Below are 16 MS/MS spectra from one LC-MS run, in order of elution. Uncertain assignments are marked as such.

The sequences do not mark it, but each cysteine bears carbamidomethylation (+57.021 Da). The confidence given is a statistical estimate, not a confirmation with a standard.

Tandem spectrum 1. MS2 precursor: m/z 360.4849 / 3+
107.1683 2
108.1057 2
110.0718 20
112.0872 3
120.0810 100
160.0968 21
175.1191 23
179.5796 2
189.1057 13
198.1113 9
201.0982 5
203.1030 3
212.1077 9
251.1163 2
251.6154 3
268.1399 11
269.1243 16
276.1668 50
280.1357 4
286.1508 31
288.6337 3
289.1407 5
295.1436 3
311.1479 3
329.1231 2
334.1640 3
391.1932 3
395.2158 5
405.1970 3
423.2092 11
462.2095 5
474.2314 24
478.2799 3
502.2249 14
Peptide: no confident match

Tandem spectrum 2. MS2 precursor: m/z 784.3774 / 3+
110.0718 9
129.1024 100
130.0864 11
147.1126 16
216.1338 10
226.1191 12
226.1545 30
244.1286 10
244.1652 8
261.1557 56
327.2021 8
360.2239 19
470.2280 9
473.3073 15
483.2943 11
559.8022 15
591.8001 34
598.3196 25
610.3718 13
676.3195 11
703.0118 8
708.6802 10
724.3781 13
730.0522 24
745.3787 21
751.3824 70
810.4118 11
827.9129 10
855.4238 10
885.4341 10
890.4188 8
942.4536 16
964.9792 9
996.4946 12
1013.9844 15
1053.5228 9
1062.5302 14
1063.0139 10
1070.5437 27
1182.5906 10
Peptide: KPSGLN[Deamidated]GEAS[Phospho]KSQEM[Oxidation]VHLVNK via the M+1 peak
Probability: 0.90
Alternatives: none close
Fragment assignments:
110.0718 9 H immonium
129.1024 100 y1-H2O
130.0864 11 y1-NH3
147.1126 16 y1
216.1338 10 internal KS
226.1191 12 none
226.1545 30 b2
244.1286 10 y2-NH3
244.1652 8 none
261.1557 56 y2
327.2021 8 internal LVN
360.2239 19 y3
470.2280 9 internal PSGLN[Deamidated]
473.3073 15 y4
483.2943 11 b5
559.8022 15 none
591.8001 34 y10-H2O++
598.3196 25 b6
610.3718 13 y5
676.3195 11 none
703.0118 8 none
708.6802 10 none
724.3781 13 none
730.0522 24 none
745.3787 21 none
751.3824 70 prec-H3PO4+++
810.4118 11 none
827.9129 10 y15-H3PO4++
855.4238 10 b9
885.4341 10 y16-H3PO4++
890.4188 8 b17-H3PO4++
942.4536 16 none
964.9792 9 none
996.4946 12 b19-H3PO4++
1013.9844 15 none
1053.5228 9 b20-H3PO4++
1062.5302 14 y20-H3PO4++
1063.0139 10 none
1070.5437 27 none
1182.5906 10 y10-H2O

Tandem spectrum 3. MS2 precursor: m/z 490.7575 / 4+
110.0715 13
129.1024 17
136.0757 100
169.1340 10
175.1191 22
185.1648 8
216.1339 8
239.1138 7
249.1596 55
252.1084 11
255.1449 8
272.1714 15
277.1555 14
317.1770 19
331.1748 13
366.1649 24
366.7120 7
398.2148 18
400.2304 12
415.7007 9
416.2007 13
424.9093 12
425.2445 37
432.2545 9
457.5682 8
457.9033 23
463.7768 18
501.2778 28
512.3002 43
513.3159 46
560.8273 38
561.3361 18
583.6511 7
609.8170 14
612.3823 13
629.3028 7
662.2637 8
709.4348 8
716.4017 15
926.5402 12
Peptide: AGSRPS[Phospho]TAKPSKIPTPQR via the M+1 peak
Probability: 0.30
Alternatives: AGS[Phospho]RPSTAKPSKIPTPQR via the M+1 peak (confidence 0.20); AGSRPST[Phospho]AKPSKIPTPQR via the M+1 peak (confidence 0.15)
The peaks do not settle the modification site.
Fragment assignments, taking the likeliest candidate:
110.0715 13 none
129.1024 17 none
136.0757 100 none
169.1340 10 none
175.1191 22 y1
185.1648 8 none
216.1339 8 none
239.1138 7 none
249.1596 55 none
252.1084 11 none
255.1449 8 none
272.1714 15 none
277.1555 14 none
317.1770 19 none
331.1748 13 none
366.1649 24 none
366.7120 7 none
398.2148 18 none
400.2304 12 y3
415.7007 9 none
416.2007 13 none
424.9093 12 none
425.2445 37 none
432.2545 9 none
457.5682 8 none
457.9033 23 none
463.7768 18 y8++
501.2778 28 y4
512.3002 43 y9++
513.3159 46 none
560.8273 38 none
561.3361 18 none
583.6511 7 none
609.8170 14 none
612.3823 13 none
629.3028 7 none
662.2637 8 none
709.4348 8 none
716.4017 15 none
926.5402 12 y8

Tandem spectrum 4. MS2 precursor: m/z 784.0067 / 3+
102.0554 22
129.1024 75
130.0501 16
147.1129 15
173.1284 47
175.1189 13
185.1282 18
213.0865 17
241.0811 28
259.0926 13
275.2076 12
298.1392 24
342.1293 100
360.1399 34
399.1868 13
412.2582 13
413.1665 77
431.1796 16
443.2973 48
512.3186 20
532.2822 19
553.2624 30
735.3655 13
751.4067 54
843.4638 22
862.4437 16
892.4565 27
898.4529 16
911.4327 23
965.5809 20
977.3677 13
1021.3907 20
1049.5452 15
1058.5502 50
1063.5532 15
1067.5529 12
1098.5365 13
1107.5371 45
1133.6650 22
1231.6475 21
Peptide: S[Phospho]ETAPAETAT[Phospho]PAPVEKS[Phospho]PAKK
Probability: 0.50
Alternatives: S[Phospho]ETAPAET[Phospho]ATPAPVEKS[Phospho]PAKK (confidence 0.20); SET[Phospho]APAETAT[Phospho]PAPVEKS[Phospho]PAKK (confidence 0.10); S[Phospho]ET[Phospho]APAETATPAPVEKS[Phospho]PAKK (confidence 0.05)
The peaks do not settle the modification site.
Fragment assignments, taking the likeliest candidate:
102.0554 22 E immonium
129.1024 75 y1-H2O
130.0501 16 none
147.1129 15 y1
173.1284 47 none
175.1189 13 none
185.1282 18 none
213.0865 17 none
241.0811 28 none
259.0926 13 none
275.2076 12 y2
298.1392 24 internal PAE
342.1293 100 none
360.1399 34 none
399.1868 13 internal ETAP
412.2582 13 none
413.1665 77 none
431.1796 16 none
443.2973 48 y4
512.3186 20 y5-H3PO4
532.2822 19 y9++
553.2624 30 none
735.3655 13 none
751.4067 54 none
843.4638 22 none
862.4437 16 none
892.4565 27 y17-H3PO4++
898.4529 16 none
911.4327 23 none
965.5809 20 y9-H3PO4
977.3677 13 none
1021.3907 20 b10-H3PO4
1049.5452 15 none
1058.5502 50 none
1063.5532 15 y9
1067.5529 12 none
1098.5365 13 none
1107.5371 45 none
1133.6650 22 y11-H3PO4
1231.6475 21 y11

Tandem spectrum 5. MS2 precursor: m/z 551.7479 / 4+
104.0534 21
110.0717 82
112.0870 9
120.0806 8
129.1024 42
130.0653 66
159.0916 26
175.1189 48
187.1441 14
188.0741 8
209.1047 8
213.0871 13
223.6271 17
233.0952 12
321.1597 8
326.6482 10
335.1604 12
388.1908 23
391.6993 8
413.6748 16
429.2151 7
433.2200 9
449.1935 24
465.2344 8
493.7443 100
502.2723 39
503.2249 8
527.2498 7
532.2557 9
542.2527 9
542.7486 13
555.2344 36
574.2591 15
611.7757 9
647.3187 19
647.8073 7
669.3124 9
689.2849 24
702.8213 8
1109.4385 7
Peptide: KQSGMHLTLPDAHDADS[Phospho]GSR via the M+1 peak
Probability: 0.65
Alternatives: KQSGMHLTLPDAHDADSGS[Phospho]R via the M+1 peak (confidence 0.30)
The peaks do not settle the modification site.
Fragment assignments, taking the likeliest candidate:
104.0534 21 M immonium
110.0717 82 H immonium
112.0870 9 R-NH3 immonium
120.0806 8 b2-H2O++
129.1024 42 none
130.0653 66 none
159.0916 26 none
175.1189 48 y1
187.1441 14 none
188.0741 8 none
209.1047 8 internal AH
213.0871 13 internal PD
223.6271 17 none
233.0952 12 none
321.1597 8 none
326.6482 10 b6-NH3++
335.1604 12 b6++
388.1908 23 y4-H3PO4
391.6993 8 b7++
413.6748 16 y8-H3PO4++
429.2151 7 none
433.2200 9 b8-H2O++
449.1935 24 y9-H3PO4++
465.2344 8 none
493.7443 100 none
502.2723 39 none
503.2249 8 y5-H3PO4
527.2498 7 none
532.2557 9 b5
542.2527 9 none
542.7486 13 none
555.2344 36 y11-H3PO4++
574.2591 15 y6-H3PO4
611.7757 9 y12-H3PO4++
647.3187 19 none
647.8073 7 none
669.3124 9 b6
689.2849 24 y7-H3PO4
702.8213 8 none
1109.4385 7 none

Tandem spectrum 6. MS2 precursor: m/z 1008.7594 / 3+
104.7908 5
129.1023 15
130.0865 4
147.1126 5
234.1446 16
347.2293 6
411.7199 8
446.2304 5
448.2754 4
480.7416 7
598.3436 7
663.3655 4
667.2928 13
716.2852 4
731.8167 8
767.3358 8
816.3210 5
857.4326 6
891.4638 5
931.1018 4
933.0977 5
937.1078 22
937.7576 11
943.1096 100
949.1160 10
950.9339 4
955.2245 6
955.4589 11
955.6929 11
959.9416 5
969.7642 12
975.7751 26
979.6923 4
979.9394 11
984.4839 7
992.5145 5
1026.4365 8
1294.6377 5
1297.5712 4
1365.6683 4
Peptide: RGLRDSHS[Phospho]S[Phospho]EEDEASSQTDLSQTISK via the M+1 peak
Probability: 0.80
Alternatives: RGLRDS[Phospho]HSS[Phospho]EEDEASSQTDLSQTISK via the M+1 peak (confidence 0.15)
The peaks do not settle the modification site.
Fragment assignments, taking the likeliest candidate:
104.7908 5 none
129.1023 15 y1-H2O
130.0865 4 y1-NH3
147.1126 5 y1
234.1446 16 y2
347.2293 6 y3
411.7199 8 b7++
446.2304 5 b8-H3PO4++
448.2754 4 y4
480.7416 7 none
598.3436 7 b5
663.3655 4 y6
667.2928 13 none
716.2852 4 b12-H3PO4++
731.8167 8 none
767.3358 8 none
816.3210 5 b14-H3PO4++
857.4326 6 none
891.4638 5 y8
931.1018 4 none
933.0977 5 none
937.1078 22 none
937.7576 11 none
943.1096 100 none
949.1160 10 none
950.9339 4 none
955.2245 6 none
955.4589 11 none
955.6929 11 none
959.9416 5 none
969.7642 12 none
975.7751 26 prec-H3PO4+++
979.6923 4 none
979.9394 11 none
984.4839 7 none
992.5145 5 y9
1026.4365 8 none
1294.6377 5 y12
1297.5712 4 none
1365.6683 4 y13

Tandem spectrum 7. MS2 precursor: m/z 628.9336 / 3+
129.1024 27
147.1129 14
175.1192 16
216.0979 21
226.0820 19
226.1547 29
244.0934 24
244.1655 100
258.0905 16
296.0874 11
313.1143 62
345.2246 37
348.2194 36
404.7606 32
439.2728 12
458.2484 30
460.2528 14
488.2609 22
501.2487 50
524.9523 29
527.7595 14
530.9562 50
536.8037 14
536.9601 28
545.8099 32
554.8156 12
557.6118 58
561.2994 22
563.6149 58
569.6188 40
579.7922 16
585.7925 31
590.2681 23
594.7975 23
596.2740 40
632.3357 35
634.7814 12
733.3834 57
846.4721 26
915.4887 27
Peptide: LSLRRS[Phospho]LS[Phospho]GSS[Phospho]PCPK
Probability: 0.45
Alternatives: LS[Phospho]LRRSLS[Phospho]GSS[Phospho]PCPK (confidence 0.20); LSLRRS[Phospho]LS[Phospho]GS[Phospho]SPCPK (confidence 0.10); LS[Phospho]LRRSLS[Phospho]GS[Phospho]SPCPK (confidence 0.05)
The peaks do not settle the modification site.
Fragment assignments, taking the likeliest candidate:
129.1024 27 y1-H2O
147.1129 14 y1
175.1192 16 none
216.0979 21 none
226.0820 19 none
226.1547 29 y2-H2O
244.0934 24 none
244.1655 100 y2
258.0905 16 none
296.0874 11 none
313.1143 62 none
345.2246 37 none
348.2194 36 b6-H3PO4++
404.7606 32 b7-H3PO4++
439.2728 12 none
458.2484 30 none
460.2528 14 none
488.2609 22 b8-H3PO4++
501.2487 50 y4
524.9523 29 none
527.7595 14 none
530.9562 50 none
536.8037 14 none
536.9601 28 none
545.8099 32 none
554.8156 12 none
557.6118 58 none
561.2994 22 none
563.6149 58 none
569.6188 40 none
579.7922 16 none
585.7925 31 none
590.2681 23 none
594.7975 23 none
596.2740 40 prec-H3PO4+++
632.3357 35 none
634.7814 12 none
733.3834 57 none
846.4721 26 none
915.4887 27 none

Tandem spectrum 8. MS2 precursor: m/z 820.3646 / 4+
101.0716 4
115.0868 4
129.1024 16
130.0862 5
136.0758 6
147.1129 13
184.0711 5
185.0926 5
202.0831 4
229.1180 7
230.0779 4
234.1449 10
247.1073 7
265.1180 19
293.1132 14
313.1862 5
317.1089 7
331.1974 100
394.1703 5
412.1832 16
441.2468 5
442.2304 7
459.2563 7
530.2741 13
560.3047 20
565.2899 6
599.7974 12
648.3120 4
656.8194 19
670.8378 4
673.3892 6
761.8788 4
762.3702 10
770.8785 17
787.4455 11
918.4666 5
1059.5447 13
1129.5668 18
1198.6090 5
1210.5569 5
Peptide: EYVSNDAAQSDDEEKLQS[Phospho]QPTDTDGGRLK via the M+2 peak
Probability: 0.20
Alternatives: EYVS[Phospho]NDAAQSDDEEKLQSQPTDTDGGRLK via the M+2 peak (confidence 0.20); EYVSNDAAQS[Phospho]DDEEKLQSQPTDTDGGRLK via the M+2 peak (confidence 0.20)
The peaks do not settle the modification site.
Fragment assignments, taking the likeliest candidate:
101.0716 4 Q immonium
115.0868 4 none
129.1024 16 y1-H2O
130.0862 5 y1-NH3
136.0758 6 Y immonium
147.1129 13 y1
184.0711 5 none
185.0926 5 none
202.0831 4 none
229.1180 7 none
230.0779 4 none
234.1449 10 none
247.1073 7 none
265.1180 19 a2
293.1132 14 b2
313.1862 5 none
317.1089 7 none
331.1974 100 none
394.1703 5 none
412.1832 16 none
441.2468 5 none
442.2304 7 none
459.2563 7 none
530.2741 13 y10++
560.3047 20 none
565.2899 6 none
599.7974 12 none
648.3120 4 none
656.8194 19 none
670.8378 4 none
673.3892 6 none
761.8788 4 none
762.3702 10 none
770.8785 17 none
787.4455 11 none
918.4666 5 none
1059.5447 13 y10
1129.5668 18 none
1198.6090 5 none
1210.5569 5 none

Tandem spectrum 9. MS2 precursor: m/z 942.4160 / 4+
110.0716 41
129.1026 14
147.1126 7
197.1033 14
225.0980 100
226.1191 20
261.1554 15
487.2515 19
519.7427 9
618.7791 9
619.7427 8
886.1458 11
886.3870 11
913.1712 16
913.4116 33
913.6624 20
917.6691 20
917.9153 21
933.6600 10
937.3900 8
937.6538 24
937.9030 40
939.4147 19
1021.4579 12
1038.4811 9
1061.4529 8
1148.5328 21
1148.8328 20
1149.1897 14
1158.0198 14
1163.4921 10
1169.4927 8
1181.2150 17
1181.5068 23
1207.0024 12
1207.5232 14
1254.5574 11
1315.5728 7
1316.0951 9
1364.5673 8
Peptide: HSPQSSLSDVSEVSSVEHTQESSVQGSCRS[Phospho]PENK via the M+1 peak
Probability: 0.60
Alternatives: HSPQSSLSDVSEVSSVEHTQESSVQGS[Phospho]CRSPENK via the M+1 peak (confidence 0.15); HSPQSSLSDVSEVSSVEHTQESS[Phospho]VQGSCRSPENK via the M+1 peak (confidence 0.05); HSPQSSLSDVSEVSSVEHTQES[Phospho]SVQGSCRSPENK via the M+1 peak (confidence 0.05)
The peaks do not settle the modification site.
Fragment assignments, taking the likeliest candidate:
110.0716 41 H immonium
129.1026 14 y1-H2O
147.1126 7 y1
197.1033 14 a2
225.0980 100 b2
226.1191 20 internal PQ
261.1554 15 y2
487.2515 19 y4
519.7427 9 b10++
618.7791 9 b12-H2O++
619.7427 8 none
886.1458 11 none
886.3870 11 none
913.1712 16 none
913.4116 33 none
913.6624 20 none
917.6691 20 prec-H3PO4++++
917.9153 21 prec-H3PO4++++ iso1
933.6600 10 none
937.3900 8 y16++
937.6538 24 prec-H2O++++
937.9030 40 prec-NH3++++
939.4147 19 b9
1021.4579 12 b10-NH3
1038.4811 9 b10
1061.4529 8 none
1148.5328 21 none
1148.8328 20 y31+++
1149.1897 14 none
1158.0198 14 y21-H3PO4++
1163.4921 10 y20++
1169.4927 8 none
1181.2150 17 none
1181.5068 23 none
1207.0024 12 y21++
1207.5232 14 none
1254.5574 11 b12
1315.5728 7 none
1316.0951 9 none
1364.5673 8 y24++

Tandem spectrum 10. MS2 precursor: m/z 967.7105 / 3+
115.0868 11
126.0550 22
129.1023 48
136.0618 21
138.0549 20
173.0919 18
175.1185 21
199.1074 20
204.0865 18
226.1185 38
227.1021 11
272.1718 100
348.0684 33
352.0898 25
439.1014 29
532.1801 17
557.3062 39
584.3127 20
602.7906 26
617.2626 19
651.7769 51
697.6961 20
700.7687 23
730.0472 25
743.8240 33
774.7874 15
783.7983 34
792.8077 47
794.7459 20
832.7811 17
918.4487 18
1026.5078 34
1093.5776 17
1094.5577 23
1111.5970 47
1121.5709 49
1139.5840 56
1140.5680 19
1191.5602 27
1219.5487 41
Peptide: ATASPRPS[Phospho]SGNIPSS[Phospho]PT[Phospho]ASGGGS[Phospho]PTSPR
Probability: 0.25
Alternatives: ATASPRPSS[Phospho]GNIPSS[Phospho]PT[Phospho]ASGGGS[Phospho]PTSPR (confidence 0.25); ATASPRPSSGNIPS[Phospho]S[Phospho]PTAS[Phospho]GGGS[Phospho]PTSPR (confidence 0.15); ATAS[Phospho]PRPSSGNIPSS[Phospho]PT[Phospho]ASGGGS[Phospho]PTSPR (confidence 0.05)
The peaks do not settle the modification site.
Fragment assignments, taking the likeliest candidate:
115.0868 11 none
126.0550 22 none
129.1023 48 none
136.0618 21 none
138.0549 20 none
173.0919 18 b2
175.1185 21 y1
199.1074 20 none
204.0865 18 none
226.1185 38 b3-H2O
227.1021 11 none
272.1718 100 y2
348.0684 33 none
352.0898 25 internal PS[Phospho]S
439.1014 29 none
532.1801 17 none
557.3062 39 y5
584.3127 20 b6
602.7906 26 none
617.2626 19 y13-H3PO4++
651.7769 51 none
697.6961 20 none
700.7687 23 y14-H3PO4++
730.0472 25 none
743.8240 33 none
774.7874 15 none
783.7983 34 none
792.8077 47 y16-H3PO4++
794.7459 20 none
832.7811 17 y16-H2O++
918.4487 18 none
1026.5078 34 none
1093.5776 17 none
1094.5577 23 none
1111.5970 47 none
1121.5709 49 b12-H3PO4
1139.5840 56 none
1140.5680 19 none
1191.5602 27 none
1219.5487 41 b12

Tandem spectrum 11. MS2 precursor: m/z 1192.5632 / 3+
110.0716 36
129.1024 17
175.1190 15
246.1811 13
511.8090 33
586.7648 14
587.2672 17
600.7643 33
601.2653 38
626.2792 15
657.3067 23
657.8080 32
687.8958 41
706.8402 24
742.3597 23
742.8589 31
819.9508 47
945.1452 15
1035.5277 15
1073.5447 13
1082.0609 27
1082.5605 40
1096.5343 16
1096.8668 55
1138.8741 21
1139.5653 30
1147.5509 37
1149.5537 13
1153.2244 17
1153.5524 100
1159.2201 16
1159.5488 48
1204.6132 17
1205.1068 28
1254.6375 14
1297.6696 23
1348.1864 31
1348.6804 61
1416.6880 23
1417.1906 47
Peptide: TS[Phospho]SDSALHTSVMNPSPQ[Deamidated]DTYPGPTPPSILPSRR via the M+1 peak
Probability: 0.15
Alternatives: TS[Phospho]SDSALHTSVMN[Deamidated]PSPQDTYPGPTPPSILPSRR via the M+1 peak (confidence 0.15); TSSDS[Phospho]ALHTSVMNPSPQDTYPGPTPPSILPSRR via the M+2 peak (confidence 0.15); TSS[Phospho]DSALHTSVMNPSPQDTYPGPTPPSILPSRR via the M+2 peak (confidence 0.15)
Fragment assignments, taking the likeliest candidate:
110.0716 36 H immonium
129.1024 17 none
175.1190 15 y1
246.1811 13 none
511.8090 33 y9++
586.7648 14 none
587.2672 17 none
600.7643 33 none
601.2653 38 none
626.2792 15 none
657.3067 23 none
657.8080 32 none
687.8958 41 y13++
706.8402 24 none
742.3597 23 none
742.8589 31 none
819.9508 47 y15++
945.1452 15 none
1035.5277 15 none
1073.5447 13 y20-H2O++
1082.0609 27 none
1082.5605 40 y20++
1096.5343 16 none
1096.8668 55 none
1138.8741 21 none
1139.5653 30 y21++
1147.5509 37 none
1149.5537 13 none
1153.2244 17 none
1153.5524 100 none
1159.2201 16 none
1159.5488 48 prec-H3PO4+++
1204.6132 17 none
1205.1068 28 y22++
1254.6375 14 y23++
1297.6696 23 none
1348.1864 31 none
1348.6804 61 y25++
1416.6880 23 none
1417.1906 47 y26++

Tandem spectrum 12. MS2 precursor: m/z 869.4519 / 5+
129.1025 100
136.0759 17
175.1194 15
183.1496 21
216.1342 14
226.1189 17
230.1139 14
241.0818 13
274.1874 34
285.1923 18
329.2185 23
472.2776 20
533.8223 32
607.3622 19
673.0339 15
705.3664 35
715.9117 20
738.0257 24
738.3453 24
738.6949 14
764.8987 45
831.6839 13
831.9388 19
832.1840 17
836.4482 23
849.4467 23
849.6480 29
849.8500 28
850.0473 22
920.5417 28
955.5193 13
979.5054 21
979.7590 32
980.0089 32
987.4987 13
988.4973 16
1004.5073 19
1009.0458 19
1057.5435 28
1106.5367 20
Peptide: KTVPLFPHPPVPSLSTSESKPPPQPS[Phospho]PPTS[Phospho]PVRTPLEVR via the M+2 peak
Probability: 0.50
Alternatives: KTVPLFPHPPVPSLSTSESKPPPQPS[Phospho]PPT[Phospho]SPVRTPLEVR via the M+2 peak (confidence 0.05)
The peaks do not settle the modification site.
Fragment assignments, taking the likeliest candidate:
129.1025 100 none
136.0759 17 none
175.1194 15 y1
183.1496 21 none
216.1342 14 none
226.1189 17 none
230.1139 14 none
241.0818 13 none
274.1874 34 y2
285.1923 18 none
329.2185 23 b3
472.2776 20 none
533.8223 32 y9++
607.3622 19 b11++
673.0339 15 none
705.3664 35 none
715.9117 20 y13-H3PO4++
738.0257 24 y19+++
738.3453 24 none
738.6949 14 none
764.8987 45 y13++
831.6839 13 none
831.9388 19 none
832.1840 17 none
836.4482 23 none
849.4467 23 prec-H3PO4^5
849.6480 29 prec-H3PO4^5 iso1
849.8500 28 prec-H3PO4^5 iso2
850.0473 22 prec-H3PO4^5 iso3
920.5417 28 b8
955.5193 13 none
979.5054 21 none
979.7590 32 none
980.0089 32 none
987.4987 13 none
988.4973 16 none
1004.5073 19 none
1009.0458 19 none
1057.5435 28 y19-H3PO4++
1106.5367 20 y19++

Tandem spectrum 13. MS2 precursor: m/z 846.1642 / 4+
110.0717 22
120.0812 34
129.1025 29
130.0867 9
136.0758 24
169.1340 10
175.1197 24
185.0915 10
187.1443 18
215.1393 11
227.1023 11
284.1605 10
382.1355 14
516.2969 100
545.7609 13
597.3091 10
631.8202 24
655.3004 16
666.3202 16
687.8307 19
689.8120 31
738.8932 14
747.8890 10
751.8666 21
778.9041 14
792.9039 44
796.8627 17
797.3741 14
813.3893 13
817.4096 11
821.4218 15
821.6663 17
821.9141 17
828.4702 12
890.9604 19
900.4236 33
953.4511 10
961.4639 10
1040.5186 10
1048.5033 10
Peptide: TTEINRLPSANQGS[Phospho]PFKSALSTVSFYNQNK via the M+2 peak
Probability: 0.35
Alternatives: TTEINRLPS[Phospho]ANQGSPFKSALSTVSFYNQNK via the M+2 peak (confidence 0.05); TTEINRLPSANQGSPFKSALS[Phospho]TVSFYNQNK via the M+2 peak (confidence 0.05)
The peaks do not settle the modification site.
Fragment assignments, taking the likeliest candidate:
110.0717 22 none
120.0812 34 F immonium
129.1025 29 y1-H2O
130.0867 9 y1-NH3
136.0758 24 Y immonium
169.1340 10 none
175.1197 24 none
185.0915 10 b2-H2O
187.1443 18 none
215.1393 11 none
227.1023 11 none
284.1605 10 none
382.1355 14 none
516.2969 100 none
545.7609 13 none
597.3091 10 none
631.8202 24 none
655.3004 16 none
666.3202 16 y5
687.8307 19 none
689.8120 31 none
738.8932 14 none
747.8890 10 none
751.8666 21 none
778.9041 14 none
792.9039 44 none
796.8627 17 none
797.3741 14 none
813.3893 13 y6
817.4096 11 none
821.4218 15 none
821.6663 17 none
821.9141 17 none
828.4702 12 b7
890.9604 19 none
900.4236 33 y7
953.4511 10 none
961.4639 10 b17++
1040.5186 10 b28+++
1048.5033 10 none

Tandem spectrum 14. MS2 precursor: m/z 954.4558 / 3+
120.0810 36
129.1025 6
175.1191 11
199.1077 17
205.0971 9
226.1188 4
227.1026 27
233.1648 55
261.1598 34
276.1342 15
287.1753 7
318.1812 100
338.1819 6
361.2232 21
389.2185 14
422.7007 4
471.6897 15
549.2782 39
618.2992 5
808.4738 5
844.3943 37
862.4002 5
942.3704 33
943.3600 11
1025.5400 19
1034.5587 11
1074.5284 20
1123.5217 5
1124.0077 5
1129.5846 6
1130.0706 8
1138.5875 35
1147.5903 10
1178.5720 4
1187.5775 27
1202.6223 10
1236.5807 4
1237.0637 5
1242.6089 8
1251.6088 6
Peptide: LFGAPEPSTIARS[Phospho]LPTTVPES[Phospho]PNYR via the M+1 peak
Probability: 0.50
Alternatives: LFGAPEPS[Phospho]TIARSLPTTVPES[Phospho]PNYR via the M+1 peak (confidence 0.20); LFGAPEPST[Phospho]IARSLPTTVPES[Phospho]PNYR via the M+1 peak (confidence 0.10); LFGAPEPSTIARSLPT[Phospho]TVPES[Phospho]PNYR via the M+1 peak (confidence 0.05)
The peaks do not settle the modification site.
Fragment assignments, taking the likeliest candidate:
120.0810 36 F immonium
129.1025 6 none
175.1191 11 y1
199.1077 17 internal PT
205.0971 9 internal FG
226.1188 4 internal GAP
227.1026 27 internal PE
233.1648 55 a2
261.1598 34 b2
276.1342 15 internal FGA
287.1753 7 none
318.1812 100 b3
338.1819 6 y2
361.2232 21 a4
389.2185 14 b4
422.7007 4 y7-H3PO4++
471.6897 15 y7++
549.2782 39 y4
618.2992 5 y5-H3PO4
808.4738 5 none
844.3943 37 y7-H3PO4
862.4002 5 none
942.3704 33 y7
943.3600 11 none
1025.5400 19 none
1034.5587 11 none
1074.5284 20 y19-H3PO4++
1123.5217 5 y19++
1124.0077 5 none
1129.5846 6 none
1130.0706 8 none
1138.5875 35 none
1147.5903 10 none
1178.5720 4 none
1187.5775 27 y21-H3PO4++
1202.6223 10 none
1236.5807 4 none
1237.0637 5 none
1242.6089 8 y11-H3PO4
1251.6088 6 y23-H3PO4++

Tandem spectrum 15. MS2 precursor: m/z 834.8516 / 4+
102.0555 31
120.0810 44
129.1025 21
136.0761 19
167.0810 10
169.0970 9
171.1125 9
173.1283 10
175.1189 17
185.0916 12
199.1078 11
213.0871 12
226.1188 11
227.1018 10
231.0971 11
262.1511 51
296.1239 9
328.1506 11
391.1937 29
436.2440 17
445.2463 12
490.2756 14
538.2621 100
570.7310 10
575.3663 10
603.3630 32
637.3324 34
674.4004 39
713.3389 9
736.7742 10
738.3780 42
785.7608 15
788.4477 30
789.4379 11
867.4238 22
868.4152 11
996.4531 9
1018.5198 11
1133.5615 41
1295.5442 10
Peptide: RYGLLANTEDPTEMAS[Phospho]LDS[Phospho]DEETVFESR via the M+1 peak
Probability: 0.55
Alternatives: RYGLLANTEDPT[Phospho]EMASLDS[Phospho]DEETVFESR via the M+1 peak (confidence 0.30); RYGLLANTEDPT[Phospho]EMAS[Phospho]LDSDEETVFESR via the M+1 peak (confidence 0.15)
The peaks do not settle the modification site.
Fragment assignments, taking the likeliest candidate:
102.0555 31 E immonium
120.0810 44 F immonium
129.1025 21 none
136.0761 19 Y immonium
167.0810 10 none
169.0970 9 none
171.1125 9 internal GL
173.1283 10 none
175.1189 17 y1
185.0916 12 internal DP-CO
199.1078 11 internal PT
213.0871 12 internal DP
226.1188 11 none
227.1018 10 none
231.0971 11 internal TE
262.1511 51 y2
296.1239 9 none
328.1506 11 internal PTE
391.1937 29 y3
436.2440 17 b8-H2O++
445.2463 12 b8++
490.2756 14 b4
538.2621 100 y4
570.7310 10 none
575.3663 10 a5
603.3630 32 b5
637.3324 34 y5
674.4004 39 b6
713.3389 9 none
736.7742 10 none
738.3780 42 y6
785.7608 15 none
788.4477 30 b7
789.4379 11 none
867.4238 22 y7
868.4152 11 none
996.4531 9 y8
1018.5198 11 b9
1133.5615 41 b10
1295.5442 10 y11-H3PO4

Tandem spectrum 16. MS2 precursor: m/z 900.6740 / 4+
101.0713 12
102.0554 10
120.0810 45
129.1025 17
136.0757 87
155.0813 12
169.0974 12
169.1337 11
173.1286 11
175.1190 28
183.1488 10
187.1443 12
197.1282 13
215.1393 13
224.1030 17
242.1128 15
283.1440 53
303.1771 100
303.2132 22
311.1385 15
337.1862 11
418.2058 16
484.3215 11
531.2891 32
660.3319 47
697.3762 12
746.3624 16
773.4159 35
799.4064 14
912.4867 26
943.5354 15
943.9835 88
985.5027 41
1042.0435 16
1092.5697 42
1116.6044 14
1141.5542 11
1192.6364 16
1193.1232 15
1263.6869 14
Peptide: YFDDEFTAQSITIT[Phospho]PPDRYDSLGLLELDQR via the M+1 peak
Probability: 0.90
Alternatives: none close
Fragment assignments:
101.0713 12 Q immonium
102.0554 10 E immonium
120.0810 45 F immonium
129.1025 17 none
136.0757 87 Y immonium
155.0813 12 none
169.0974 12 none
169.1337 11 none
173.1286 11 none
175.1190 28 y1
183.1488 10 none
187.1443 12 internal IT-CO
197.1282 13 internal IT-H2O
215.1393 13 internal IT
224.1030 17 none
242.1128 15 none
283.1440 53 a2
303.1771 100 y2
303.2132 22 none
311.1385 15 b2
337.1862 11 none
418.2058 16 y3
484.3215 11 none
531.2891 32 y4
660.3319 47 y5
697.3762 12 none
746.3624 16 none
773.4159 35 y6
799.4064 14 none
912.4867 26 none
943.5354 15 none
943.9835 88 y16++
985.5027 41 y17-H3PO4++
1042.0435 16 y18-H3PO4++
1092.5697 42 y19-H3PO4++
1116.6044 14 none
1141.5542 11 y19++
1192.6364 16 y21-H3PO4++
1193.1232 15 none
1263.6869 14 none

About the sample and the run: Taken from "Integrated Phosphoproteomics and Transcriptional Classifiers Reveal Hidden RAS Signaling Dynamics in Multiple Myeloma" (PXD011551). The analysed material came from Homo sapiens. Conditions of this sample: health: multiple myeloma; strain: MM.1S; extract: phosphopeptide enrichment (Fe3+-IMAC). Digestion was done with trypsin. Fragmentation by HCD; spectra measured on Q Exactive Plus.